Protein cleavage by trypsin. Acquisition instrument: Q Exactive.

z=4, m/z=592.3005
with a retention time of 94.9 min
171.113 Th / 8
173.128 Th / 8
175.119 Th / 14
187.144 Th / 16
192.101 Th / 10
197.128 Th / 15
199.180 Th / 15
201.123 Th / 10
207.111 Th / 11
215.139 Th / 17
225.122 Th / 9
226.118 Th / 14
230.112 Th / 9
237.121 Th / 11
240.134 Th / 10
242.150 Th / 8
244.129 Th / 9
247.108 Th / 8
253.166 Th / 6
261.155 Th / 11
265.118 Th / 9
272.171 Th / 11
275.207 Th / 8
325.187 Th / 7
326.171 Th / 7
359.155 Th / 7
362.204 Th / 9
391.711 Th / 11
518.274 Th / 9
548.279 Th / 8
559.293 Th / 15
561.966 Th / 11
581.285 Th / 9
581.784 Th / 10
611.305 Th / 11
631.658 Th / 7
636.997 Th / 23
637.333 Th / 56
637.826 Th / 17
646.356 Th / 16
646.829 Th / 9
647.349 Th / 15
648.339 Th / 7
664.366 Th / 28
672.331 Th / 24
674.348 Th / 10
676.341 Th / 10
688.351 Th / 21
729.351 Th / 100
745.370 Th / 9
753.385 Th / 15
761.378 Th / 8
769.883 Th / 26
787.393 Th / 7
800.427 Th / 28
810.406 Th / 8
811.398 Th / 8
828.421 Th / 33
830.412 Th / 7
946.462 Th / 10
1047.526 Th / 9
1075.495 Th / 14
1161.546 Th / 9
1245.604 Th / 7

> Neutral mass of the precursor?
It is 2365.173 Da, since (m/z − 1.00728) × 4 gives that value.

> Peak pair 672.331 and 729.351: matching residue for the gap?
That is a gap of 57.020, so it matches glycine (G) (residue mass 57.021).

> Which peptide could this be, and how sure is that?
LRTEGDGVYTLNNEKQWTNK, probability 0.99

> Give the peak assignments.
261.155 y2; 362.204 y3; 548.279 y4; 676.341 y5; 1047.526 y8; 581.285 y9^2; 637.826 y10^2; 688.351 y11^2; 769.883 y12^2; 672.331 b6; 729.351 b7; 828.421 b8; 244.129 y2-NH3; 253.166 b2-NH3; 810.406 b8-H2O; 811.398 b8-NH3; 1075.495 b10-NH3; 800.427 a8; 581.784 y9^2+i

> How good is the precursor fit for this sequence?
Error in ppm: +2.8 (calculated m/z 592.2988).

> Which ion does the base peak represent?
The ion at m/z 729.351 is b7, corresponding to the first 7 residues (LRTEGDG), charge 1+.

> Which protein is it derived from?
Peptidase S1 domain-containing protein (EGK_12957, G7NQN4, Macaca mulatta), residues 98 to 117; number of other genes with the same peptide: 4.